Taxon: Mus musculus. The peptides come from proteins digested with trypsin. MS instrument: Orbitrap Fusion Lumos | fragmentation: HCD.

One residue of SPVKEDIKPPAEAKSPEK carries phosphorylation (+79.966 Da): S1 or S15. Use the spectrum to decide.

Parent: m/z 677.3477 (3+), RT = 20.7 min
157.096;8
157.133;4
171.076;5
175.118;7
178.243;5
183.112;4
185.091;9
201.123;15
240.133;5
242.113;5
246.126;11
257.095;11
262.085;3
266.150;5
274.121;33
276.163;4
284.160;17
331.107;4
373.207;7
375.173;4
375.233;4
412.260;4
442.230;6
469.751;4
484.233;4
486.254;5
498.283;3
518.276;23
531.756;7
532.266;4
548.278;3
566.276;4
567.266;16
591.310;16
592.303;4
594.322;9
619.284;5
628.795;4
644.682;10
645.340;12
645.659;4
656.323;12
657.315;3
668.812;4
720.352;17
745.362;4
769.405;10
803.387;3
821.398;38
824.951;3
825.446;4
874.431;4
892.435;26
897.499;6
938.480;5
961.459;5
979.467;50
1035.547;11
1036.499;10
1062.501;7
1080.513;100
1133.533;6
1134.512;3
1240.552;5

Looking at b3 at 284.160, y10++ at 567.266 and b6 at 656.323, the match is with S15, not with S1. Answer: S15 (SPVKEDIKPPAEAKS(ph)PEK).

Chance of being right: 0.99
Fragment ions: 157.10 is a2, 185.09 is b2, 266.15 is b3-H2O, 284.16 is b3, 373.21 is y3, 412.26 is b4, 442.23 is y4-H3PO4, 469.75 is y9-H3PO4++, 486.25 is internal-KEDI, 518.28 is y10-H3PO4++, 567.27 is y10++, 594.32 is internal-PPAEAK, 644.68 is p-H3PO4+++, 656.32 is b6, 745.36 is y13++, 769.41 is b7, 824.95 is y15-H3PO4++, 825.45 is y15-H3PO4++ isotope, 897.50 is b8, 938.48 is y9-H3PO4, 1035.55 is y10-H3PO4, 1133.53 is y10